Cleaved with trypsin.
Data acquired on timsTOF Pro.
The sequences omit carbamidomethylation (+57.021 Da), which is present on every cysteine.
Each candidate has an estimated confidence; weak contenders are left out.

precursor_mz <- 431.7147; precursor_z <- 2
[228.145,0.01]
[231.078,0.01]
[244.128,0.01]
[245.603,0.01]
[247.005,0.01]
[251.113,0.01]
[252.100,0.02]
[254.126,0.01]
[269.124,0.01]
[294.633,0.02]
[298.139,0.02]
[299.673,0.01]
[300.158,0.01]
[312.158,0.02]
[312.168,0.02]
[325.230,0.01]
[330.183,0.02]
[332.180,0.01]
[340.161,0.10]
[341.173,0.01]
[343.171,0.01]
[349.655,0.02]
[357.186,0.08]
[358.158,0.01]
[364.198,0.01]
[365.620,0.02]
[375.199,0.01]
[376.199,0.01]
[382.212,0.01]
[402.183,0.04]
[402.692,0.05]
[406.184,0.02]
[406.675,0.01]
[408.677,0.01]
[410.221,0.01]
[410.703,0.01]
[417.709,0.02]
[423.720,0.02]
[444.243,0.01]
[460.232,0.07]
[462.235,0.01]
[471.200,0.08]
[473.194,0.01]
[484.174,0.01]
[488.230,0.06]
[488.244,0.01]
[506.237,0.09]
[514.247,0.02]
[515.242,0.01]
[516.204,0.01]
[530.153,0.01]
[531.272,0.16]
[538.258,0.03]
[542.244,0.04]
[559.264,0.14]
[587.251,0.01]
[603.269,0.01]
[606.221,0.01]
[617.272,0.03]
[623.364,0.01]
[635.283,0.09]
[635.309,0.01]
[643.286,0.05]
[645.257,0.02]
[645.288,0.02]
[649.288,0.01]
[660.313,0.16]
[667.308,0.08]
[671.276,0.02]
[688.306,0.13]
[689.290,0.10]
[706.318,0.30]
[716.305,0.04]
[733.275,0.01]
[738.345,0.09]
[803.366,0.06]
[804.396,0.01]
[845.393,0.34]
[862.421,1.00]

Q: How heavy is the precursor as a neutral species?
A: A neutral mass of 861.415 Da follows from (m/z − 1.00728) × 2.

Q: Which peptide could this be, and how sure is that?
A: RAEMAER 99%

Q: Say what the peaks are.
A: b2 228.145, b3-NH3 340.161, b3 357.186, y3 375.199, a4 460.232, b4-NH3 471.200, b4 488.230, y4 506.237, a5 531.272, b5-NH3 542.244, b5 559.264, y5-H2O 617.272, y5 635.283, a6 660.313, b6-NH3 671.276, b6 688.306, y6-NH3 689.290, y6 706.318, precursor 862.421

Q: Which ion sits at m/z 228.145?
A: The peak at m/z 228.145 belongs to b2, i.e. the first 2 residues (RA), charge 1+.

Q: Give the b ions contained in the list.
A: b2, b3, b4, b5 and b6.

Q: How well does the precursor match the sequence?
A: The calculated m/z comes out at 431.7136, for an error of +2.5 ppm.